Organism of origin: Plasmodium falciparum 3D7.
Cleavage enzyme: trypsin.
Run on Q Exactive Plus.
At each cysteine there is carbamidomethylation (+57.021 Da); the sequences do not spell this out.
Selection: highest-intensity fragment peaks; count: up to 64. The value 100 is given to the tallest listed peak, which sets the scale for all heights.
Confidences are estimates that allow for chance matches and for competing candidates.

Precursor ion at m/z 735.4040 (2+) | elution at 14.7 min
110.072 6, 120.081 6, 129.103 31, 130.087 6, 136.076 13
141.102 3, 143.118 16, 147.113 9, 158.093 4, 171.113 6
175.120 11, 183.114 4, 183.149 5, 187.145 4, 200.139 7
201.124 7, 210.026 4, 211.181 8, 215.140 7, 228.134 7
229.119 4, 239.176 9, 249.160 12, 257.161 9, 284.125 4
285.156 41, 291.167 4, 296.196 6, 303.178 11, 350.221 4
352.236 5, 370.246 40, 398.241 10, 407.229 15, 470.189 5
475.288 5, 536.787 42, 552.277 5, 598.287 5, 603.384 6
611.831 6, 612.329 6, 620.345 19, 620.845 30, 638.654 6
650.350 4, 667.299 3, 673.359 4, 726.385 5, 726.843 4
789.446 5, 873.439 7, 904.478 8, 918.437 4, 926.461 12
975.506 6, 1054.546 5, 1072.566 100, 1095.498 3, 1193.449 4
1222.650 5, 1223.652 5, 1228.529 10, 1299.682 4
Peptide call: GIGGIPADADKNTIK
Confidence: 0.99
Formula: C63H108N18O22 | Mass error: +3.3 ppm | Backbone bonds with an ion: 10 of 14 | From protein: 60S ribosomal protein L13 (PF3D7_0814000, Q8IAX6) | Position in protein: 135-149 | Protein's organism: Plasmodium falciparum | Residues the ladder does not order: G1-I2, A9-D10, N12-I14
Assigned peaks: 1072.566 is y10, 536.787 is y10++, 285.156 is b4, 370.246 is a5, 129.103 is y1-H2O, 143.118 is a2, 398.241 is b5, 147.113 is y1, 257.161 is a4, 904.478 is y8, 228.134 is b3, 200.139 is a3, 215.140 is TI internal, 975.506 is y9, 171.113 is b2, 130.087 is y1-NH3, 603.384 is y5, 598.287 is PADADK internal, 470.189 is PADAD internal, 789.446 is y7, 1054.546 is y10-H2O, 475.288 is y4, 284.125 is PAD internal, 187.145 is TI-CO internal, 1299.682 is y13, 650.350 is y13++